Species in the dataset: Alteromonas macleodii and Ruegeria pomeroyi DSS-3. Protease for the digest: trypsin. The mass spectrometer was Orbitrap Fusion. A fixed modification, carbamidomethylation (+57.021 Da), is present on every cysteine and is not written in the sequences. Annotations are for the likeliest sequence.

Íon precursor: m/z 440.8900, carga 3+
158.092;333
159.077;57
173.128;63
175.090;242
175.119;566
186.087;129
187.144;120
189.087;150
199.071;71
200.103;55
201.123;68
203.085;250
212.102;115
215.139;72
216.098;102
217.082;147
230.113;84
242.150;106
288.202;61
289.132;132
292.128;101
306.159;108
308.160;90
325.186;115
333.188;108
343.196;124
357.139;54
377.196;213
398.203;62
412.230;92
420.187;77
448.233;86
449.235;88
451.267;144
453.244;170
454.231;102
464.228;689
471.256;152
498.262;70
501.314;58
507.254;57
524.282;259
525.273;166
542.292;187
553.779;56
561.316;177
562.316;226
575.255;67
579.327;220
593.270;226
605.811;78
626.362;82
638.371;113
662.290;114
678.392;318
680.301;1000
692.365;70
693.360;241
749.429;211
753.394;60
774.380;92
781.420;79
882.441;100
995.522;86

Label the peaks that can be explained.
680.301 = y6, 464.228 = y4, 175.119 = y1, 158.092 = y1-NH3, 524.282 = b5-H2O, 593.270 = y5, 377.196 = y3, 542.292 = b5, 453.244 = b4-H2O, 471.256 = b4, 189.087 = SE-CO internal, 217.082 = SE internal, 289.132 = y2-NH3, 343.196 = b3, 187.144 = TI-CO internal, 212.102 = b2-H2O, 325.186 = b3-H2O, 662.290 = y6-H2O, 306.159 = y2, 242.150 = IQ internal, 454.231 = b4-NH3, 230.113 = b2, 215.139 = TI internal, 199.071 = SE-H2O internal, 575.255 = y5-H2O, 398.203 = y11+++, 159.077 = SA internal, 200.103 = QA internal

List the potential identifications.
QTIQAVSESAMR - 99%
Apparently also in the isolation window: MAVQYLR, charge 2, m/z 440.74; its peaks: 203.085 = b2, 288.202 = y2, 451.267 = y3, 579.327 = y4, 678.392 = y5, 749.429 = y6